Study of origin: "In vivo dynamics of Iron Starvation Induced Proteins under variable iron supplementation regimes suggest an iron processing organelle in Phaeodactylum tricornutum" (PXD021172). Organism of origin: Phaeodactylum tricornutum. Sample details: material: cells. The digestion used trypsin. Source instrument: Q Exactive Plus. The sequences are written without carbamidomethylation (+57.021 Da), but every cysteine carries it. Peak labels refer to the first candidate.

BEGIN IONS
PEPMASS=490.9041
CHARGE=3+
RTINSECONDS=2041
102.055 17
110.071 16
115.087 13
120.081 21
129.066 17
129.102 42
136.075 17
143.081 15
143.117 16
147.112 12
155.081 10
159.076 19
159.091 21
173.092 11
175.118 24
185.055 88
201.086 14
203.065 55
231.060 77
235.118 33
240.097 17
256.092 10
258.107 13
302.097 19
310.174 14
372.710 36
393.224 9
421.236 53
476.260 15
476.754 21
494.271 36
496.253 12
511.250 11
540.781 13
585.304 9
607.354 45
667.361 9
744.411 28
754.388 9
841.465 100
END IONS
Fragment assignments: 175.118 -> y1 | 393.224 -> y3 | 494.271 -> y4 | 607.354 -> y5 | 744.411 -> y6 | 372.710 -> y6++ | 841.465 -> y7 | 421.236 -> y7++ | 585.304 -> y10++ | 231.060 -> b2 | 302.097 -> b3 | 476.260 -> y4-H2O | 476.754 -> y8-NH3++ | 540.781 -> y9-H2O++ | 203.065 -> a2 | 115.087 -> internal AA-CO | 143.081 -> internal AA | 155.081 -> internal TA-H2O | 173.092 -> internal TA | 201.086 -> internal AE | 235.118 -> internal PH | 240.097 -> internal EQ-H2O | 258.107 -> internal EQ | 102.055 -> imm E | 110.071 -> imm H | 120.081 -> imm F
Top hit: DDAAEQPHLTAFR
Match confidence: very strong
Mods: none
Monoisotopic mass: 1469.6899 Da
Mass error: +0.4 ppm
Share of listed intensity explained: 71%
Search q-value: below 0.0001
Source protein: 60S ribosomal protein L3 (PHATR_13361, B5Y405)
Position in protein: 34-46
Taxon: Phaeodactylum tricornutum
Neutral mass: 1469.690 Da